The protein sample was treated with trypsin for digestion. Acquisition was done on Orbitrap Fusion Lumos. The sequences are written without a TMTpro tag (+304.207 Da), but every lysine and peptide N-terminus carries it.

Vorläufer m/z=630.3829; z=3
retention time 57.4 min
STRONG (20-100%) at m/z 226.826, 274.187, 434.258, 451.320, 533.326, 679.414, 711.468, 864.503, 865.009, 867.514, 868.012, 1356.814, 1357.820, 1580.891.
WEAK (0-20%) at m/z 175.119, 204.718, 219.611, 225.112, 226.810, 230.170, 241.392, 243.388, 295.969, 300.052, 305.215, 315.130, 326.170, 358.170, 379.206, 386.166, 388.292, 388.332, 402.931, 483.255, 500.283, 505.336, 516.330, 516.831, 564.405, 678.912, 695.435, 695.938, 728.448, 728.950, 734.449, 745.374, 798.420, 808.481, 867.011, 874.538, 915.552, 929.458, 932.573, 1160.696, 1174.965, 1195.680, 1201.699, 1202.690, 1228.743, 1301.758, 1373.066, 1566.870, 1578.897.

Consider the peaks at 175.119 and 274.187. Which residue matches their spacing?
The spacing comes out at 99.068. That corresponds to valine (V), residue mass 99.068.

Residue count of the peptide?
Residues: 11.

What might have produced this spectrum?
1. EVPVEVKPEVR, firm, 99%

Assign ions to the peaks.
175.119: y1; 274.187: y2; 500.283: y4; 516.330: y6(2+); 1160.696: y7; 1356.814: y9; 678.912: y9(2+); 728.448: y10(2+); 434.258: b1; 533.326: b2; 695.435: b7(2+); 808.481: b9(2+); 483.255: y4-17; 915.552: y5-17; 505.336: a2; 326.170: int(PVE); 305.215: tag ion; 679.414: y9(2+) iso1; 695.938: b7(2+) iso1; 728.950: y10(2+) iso1; 1357.820: y9 iso1

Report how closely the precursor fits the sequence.
The calculated m/z equals 630.3832; accordingly, the error equals -0.5 ppm.

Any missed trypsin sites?
The peptide contains none.

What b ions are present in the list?
b1, b2, b7 and b9.